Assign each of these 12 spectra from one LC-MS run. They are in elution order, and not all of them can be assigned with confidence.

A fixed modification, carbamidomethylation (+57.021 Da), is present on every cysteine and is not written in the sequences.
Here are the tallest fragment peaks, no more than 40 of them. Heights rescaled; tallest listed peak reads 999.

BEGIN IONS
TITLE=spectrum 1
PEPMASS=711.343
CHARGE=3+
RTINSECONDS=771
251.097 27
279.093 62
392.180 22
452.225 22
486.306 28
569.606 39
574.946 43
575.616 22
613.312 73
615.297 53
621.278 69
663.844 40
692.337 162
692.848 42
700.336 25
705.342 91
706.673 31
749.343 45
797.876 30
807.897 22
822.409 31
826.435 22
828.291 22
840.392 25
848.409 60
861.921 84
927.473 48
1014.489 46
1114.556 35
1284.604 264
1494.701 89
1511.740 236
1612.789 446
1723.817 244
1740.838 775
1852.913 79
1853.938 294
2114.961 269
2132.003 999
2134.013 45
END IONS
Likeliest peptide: DYIQTQVGNPDGDDKPNKK - highly likely, 90%
Elemental formula: C90H142N26O34; Bonds covered: 7 of 18; Organism: Periconia digitata; Residues whose order the peaks leave open: D1-Y2, G8-K15, P16-K19
Assignments:
ion	m/z
precursor	2132.003
y16	1740.838
y15	1612.789
y17	1853.938
y12	1284.604
y16-NH3	1723.817
y14	1511.740
y13(2+)	692.337
precursor-H2O(3+)	705.342
y14-NH3	1494.701
y16-H2O(2+)	861.921
b5	621.278
b2	279.093
b7	848.409
y17(2+)	927.473
b6	749.343
y4	486.306
b3	392.180
y7-H2O	826.435

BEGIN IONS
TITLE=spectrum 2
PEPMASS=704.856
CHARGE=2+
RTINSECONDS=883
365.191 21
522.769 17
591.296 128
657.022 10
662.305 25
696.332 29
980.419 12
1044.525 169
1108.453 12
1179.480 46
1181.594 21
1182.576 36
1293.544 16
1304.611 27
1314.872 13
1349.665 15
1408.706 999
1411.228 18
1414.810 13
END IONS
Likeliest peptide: NLHPTENVLESR - about even, 60%
Assignments:
ion	m/z
precursor	1408.706
y9	1044.525
y10(2+)	591.296
y10	1181.594
b3	365.191
y9(2+)	522.769

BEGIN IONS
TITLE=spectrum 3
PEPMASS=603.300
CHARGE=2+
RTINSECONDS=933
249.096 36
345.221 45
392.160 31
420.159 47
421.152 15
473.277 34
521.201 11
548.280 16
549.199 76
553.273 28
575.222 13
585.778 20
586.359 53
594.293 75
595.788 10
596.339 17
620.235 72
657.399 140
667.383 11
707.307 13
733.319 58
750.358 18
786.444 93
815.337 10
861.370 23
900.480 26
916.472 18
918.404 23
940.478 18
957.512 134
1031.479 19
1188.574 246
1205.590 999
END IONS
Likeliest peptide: (-17.03)-QHGNEALQGLR - almost certain, 99%
Elemental formula: C50H80N18O17; Bonds covered: 9 of 10; Organism: Periconia digitata; Residues whose order the peaks leave open: Q1-H2
Assignments:
ion	m/z
precursor	1205.590
y6	657.399
y9	957.512
y7	786.444
b5	549.199
precursor-H2O(2+)	594.293
b6	620.235
b7	733.319
y5	586.359
b4	420.159
y3	345.221
b2	249.096
y4	473.277
y8	900.480
b9	918.404
b8	861.370
b10	1031.479
y9-NH3	940.478
a5	521.201

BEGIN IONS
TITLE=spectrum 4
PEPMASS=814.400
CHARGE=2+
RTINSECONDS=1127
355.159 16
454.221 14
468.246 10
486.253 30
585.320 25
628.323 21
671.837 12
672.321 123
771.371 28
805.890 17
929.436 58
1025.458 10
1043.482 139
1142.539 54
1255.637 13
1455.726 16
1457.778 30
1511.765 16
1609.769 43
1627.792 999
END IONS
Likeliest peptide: GDLSLVNGTVSHSADR - highly likely, 90%
Elemental formula: C66H110N22O26; Bonds covered: 7 of 15; Organism: Periconia digitata; Residues whose order the peaks leave open: G1-D2, G8-T9, V10-R16
Assignments:
ion	m/z
precursor	1627.792
y10	1043.482
y9	929.436
y11	1142.539
b5	486.253
y7	771.371
b6	585.320
y12(2+)	628.323
precursor-NH3(2+)	805.890
b4-H2O	355.159
y14	1455.726
y12	1255.637
y13(2+)	671.837
y10-H2O	1025.458
b5-H2O	468.246

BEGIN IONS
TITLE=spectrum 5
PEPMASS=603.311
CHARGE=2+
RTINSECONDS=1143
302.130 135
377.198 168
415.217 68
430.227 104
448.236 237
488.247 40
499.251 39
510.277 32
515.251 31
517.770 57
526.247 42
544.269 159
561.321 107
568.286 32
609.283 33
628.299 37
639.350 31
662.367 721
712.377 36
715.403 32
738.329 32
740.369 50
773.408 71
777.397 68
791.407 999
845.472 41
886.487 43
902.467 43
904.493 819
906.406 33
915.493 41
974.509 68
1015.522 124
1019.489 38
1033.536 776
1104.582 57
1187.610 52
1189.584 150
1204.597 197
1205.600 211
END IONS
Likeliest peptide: TAELETIATEK - almost certain, 99%
Elemental formula: C51H88N12O21; Bonds covered: 8 of 10; Organism: Periconia digitata; Residues whose order the peaks leave open: T9-K11
Assignments:
ion	m/z
y7	791.407
y8	904.493
y9	1033.536
y6	662.367
y4	448.236
y3	377.198
b5	544.269
b3	302.130
y9-H2O	1015.522
y5	561.321
y4-H2O	430.227
y7-H2O	773.408
b4	415.217
y10	1104.582
b7-H2O	740.369
y8-H2O	886.487
b5-H2O	526.247

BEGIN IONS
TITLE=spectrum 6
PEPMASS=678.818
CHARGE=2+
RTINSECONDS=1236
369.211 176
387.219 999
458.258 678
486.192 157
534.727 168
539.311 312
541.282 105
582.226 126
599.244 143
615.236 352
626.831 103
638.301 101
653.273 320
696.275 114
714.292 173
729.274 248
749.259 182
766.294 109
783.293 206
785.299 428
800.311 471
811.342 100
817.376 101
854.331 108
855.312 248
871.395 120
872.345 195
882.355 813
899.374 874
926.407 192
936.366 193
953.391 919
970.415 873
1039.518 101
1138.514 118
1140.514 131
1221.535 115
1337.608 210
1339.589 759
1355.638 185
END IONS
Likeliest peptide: NADANENAVAPATV - almost certain, 99%
Elemental formula: C55H89N17O23; Bonds covered: 7 of 13; Organism: Periconia digitata; Residues whose order the peaks leave open: N1-N5, P11-A12, T13-V14
Assignments:
ion	m/z
y4	387.219
b10-NH3	953.391
b9	899.374
b10	970.415
b9-NH3	882.355
y5	458.258
b8	800.311
b6	615.236
y6-H2O	539.311
b7	729.274
b8-NH3	783.293
y4-H2O	369.211
b5	486.192
b12	1138.514
b13-H2O	1221.535

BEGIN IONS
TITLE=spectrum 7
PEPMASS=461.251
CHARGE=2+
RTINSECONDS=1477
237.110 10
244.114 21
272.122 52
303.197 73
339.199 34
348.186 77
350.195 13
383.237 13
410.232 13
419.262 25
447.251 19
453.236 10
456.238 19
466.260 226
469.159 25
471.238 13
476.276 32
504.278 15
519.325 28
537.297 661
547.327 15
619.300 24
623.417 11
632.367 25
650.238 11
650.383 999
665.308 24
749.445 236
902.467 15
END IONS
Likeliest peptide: GDVLAYVGK - almost certain, 99%
Elemental formula: C42H68N10O13; Bonds covered: 5 of 8; Organism: Periconia digitata; Residues whose order the peaks leave open: G1-D2, V7-K9
Assignments:
ion	m/z
y6	650.383
y5	537.297
y7	749.445
y4	466.260
internal LAY	348.186
y3	303.197
b3	272.122
b6	619.300
b5	456.238
internal VLAY	447.251

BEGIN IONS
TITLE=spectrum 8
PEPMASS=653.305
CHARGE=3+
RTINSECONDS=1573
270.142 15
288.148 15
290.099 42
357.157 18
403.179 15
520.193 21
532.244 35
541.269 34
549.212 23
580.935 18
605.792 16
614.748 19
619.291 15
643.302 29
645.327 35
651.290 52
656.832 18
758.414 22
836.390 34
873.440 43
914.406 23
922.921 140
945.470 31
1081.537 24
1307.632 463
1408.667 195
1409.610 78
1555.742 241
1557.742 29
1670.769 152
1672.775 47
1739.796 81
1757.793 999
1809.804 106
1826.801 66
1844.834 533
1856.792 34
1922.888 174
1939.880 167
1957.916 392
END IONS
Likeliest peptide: LSSDFTPEHADLIDNQR - almost certain, 99%
Elemental formula: C83H128N24O31; Bonds covered: 12 of 16; Organism: Periconia digitata; Residues whose order the peaks leave open: H9-A10, D14-R17
Assignments:
ion	m/z
y15	1757.793
y16	1844.834
y11	1307.632
precursor	1957.916
y13	1555.742
y12	1408.667
y14	1670.769
y16(2+)	922.921
y15-H2O	1739.796
y16-H2O	1826.801
b6	651.290
y7	873.440
internal SSD	290.099
y5	645.327
y4	532.244
y9(2+)	541.269
y9	1081.537
y16-NH3(2+)	914.406
y6	758.414
y10(2+)	605.792
b4	403.179
b3-H2O	270.142

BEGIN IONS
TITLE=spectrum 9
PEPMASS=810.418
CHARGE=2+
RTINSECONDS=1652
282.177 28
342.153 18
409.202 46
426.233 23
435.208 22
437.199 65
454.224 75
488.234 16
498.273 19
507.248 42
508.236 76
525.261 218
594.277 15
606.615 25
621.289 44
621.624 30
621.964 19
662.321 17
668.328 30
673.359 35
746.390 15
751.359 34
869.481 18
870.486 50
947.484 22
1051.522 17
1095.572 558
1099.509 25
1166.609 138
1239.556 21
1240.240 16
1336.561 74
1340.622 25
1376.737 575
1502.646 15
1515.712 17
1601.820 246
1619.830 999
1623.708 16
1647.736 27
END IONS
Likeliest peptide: QDPIAPEPVALNEAR - highly likely, 90%
Elemental formula: C70H114N20O24; Bonds covered: 6 of 14; Organism: Periconia digitata; Residues whose order the peaks leave open: P3-I4, P6-E7, P8-V9, A10-R15
Assignments:
ion	m/z
precursor	1619.830
y13	1376.737
y10	1095.572
b5	525.261
y11	1166.609
b5-NH3	508.236
b4	454.224
b4-NH3	437.199
b5-H2O	507.248
y6	673.359
b7	751.359
internal PIA	282.177
y8-H2O(2+)	426.233
b9	947.484
y8	869.481
y14(2+)	746.390

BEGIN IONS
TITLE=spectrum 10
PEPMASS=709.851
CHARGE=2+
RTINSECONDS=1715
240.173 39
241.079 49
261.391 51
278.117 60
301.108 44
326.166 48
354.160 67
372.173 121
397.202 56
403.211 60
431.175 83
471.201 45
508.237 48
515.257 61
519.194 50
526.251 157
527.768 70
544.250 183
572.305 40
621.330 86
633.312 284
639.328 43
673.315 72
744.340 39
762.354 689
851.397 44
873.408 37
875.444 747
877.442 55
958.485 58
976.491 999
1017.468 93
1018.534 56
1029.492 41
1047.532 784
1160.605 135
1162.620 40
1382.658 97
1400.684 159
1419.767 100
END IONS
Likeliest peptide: EEIATLETDIER - almost certain, 99%
Elemental formula: C59H99N15O25; Bonds covered: 6 of 11; Organism: Periconia digitata; Residues whose order the peaks leave open: T8-R12
Assignments:
ion	m/z
y8	976.491
y9	1047.532
y7	875.444
y6	762.354
y5	633.312
b5	544.250
b5-H2O	526.251
y10	1160.605
b3	372.173
b3-H2O	354.160
y9-H2O(2+)	515.257
y8-H2O	958.485
b2-H2O	241.079
b6-H2O	639.328
y9-H2O	1029.492
y10-NH3(2+)	572.305
y6-H2O	744.340

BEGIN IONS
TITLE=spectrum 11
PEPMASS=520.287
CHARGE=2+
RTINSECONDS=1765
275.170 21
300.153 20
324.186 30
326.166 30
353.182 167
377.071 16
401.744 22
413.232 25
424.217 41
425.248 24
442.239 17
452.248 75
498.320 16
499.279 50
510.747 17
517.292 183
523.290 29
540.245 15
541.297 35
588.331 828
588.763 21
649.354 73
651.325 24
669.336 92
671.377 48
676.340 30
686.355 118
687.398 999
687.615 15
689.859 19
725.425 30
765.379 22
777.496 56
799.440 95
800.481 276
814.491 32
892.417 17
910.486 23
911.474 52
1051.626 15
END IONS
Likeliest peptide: (-17.03)-QQIVAELQK - almost certain, 99%
Elemental formula: C46H78N12O15; Bonds covered: 5 of 8; Organism: Periconia digitata; Residues whose order the peaks leave open: Q1-Q2, E6-L7, Q8-K9
Assignments:
ion	m/z
y6	687.398
y5	588.331
y7	800.481
y4	517.292
b3	353.182
b4	452.248
y4-H2O	499.279
b5	523.290
y2	275.170
internal VAE	300.153

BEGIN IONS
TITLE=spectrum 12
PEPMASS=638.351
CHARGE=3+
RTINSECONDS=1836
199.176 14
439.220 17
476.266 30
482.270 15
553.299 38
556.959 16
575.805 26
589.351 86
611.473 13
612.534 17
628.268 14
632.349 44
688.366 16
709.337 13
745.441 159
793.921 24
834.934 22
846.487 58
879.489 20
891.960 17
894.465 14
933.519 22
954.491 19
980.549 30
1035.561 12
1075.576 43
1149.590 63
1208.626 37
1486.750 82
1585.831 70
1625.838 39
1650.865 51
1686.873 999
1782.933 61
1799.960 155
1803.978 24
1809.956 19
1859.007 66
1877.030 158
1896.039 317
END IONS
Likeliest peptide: ILTVTHVDTSTGVLSEIK - almost certain, 99%
Elemental formula: C84H145N21O29; Bonds covered: 11 of 17; Organism: Periconia digitata; Residues whose order the peaks leave open: T5-V7, G12-V13, S15-K18
Assignments:
ion	m/z
y16	1686.873
y7	745.441
y17	1799.960
y5	589.351
y14	1486.750
y15	1585.831
y11	1149.590
y17-NH3	1782.933
y8	846.487
precursor-H2O(3+)	632.349
y4	476.266
b11-H2O(2+)	575.805
y16-H2O(2+)	834.934
y9	933.519
b8	879.489
a2	199.176

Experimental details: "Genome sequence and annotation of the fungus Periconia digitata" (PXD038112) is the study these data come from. Organism(s): Periconia digitata. Sample conditions: strain: Y3 (CNCM I-4278); material: mycelium. Protease used: trypsin. Measurements were performed with timsTOF Pro as the instrument.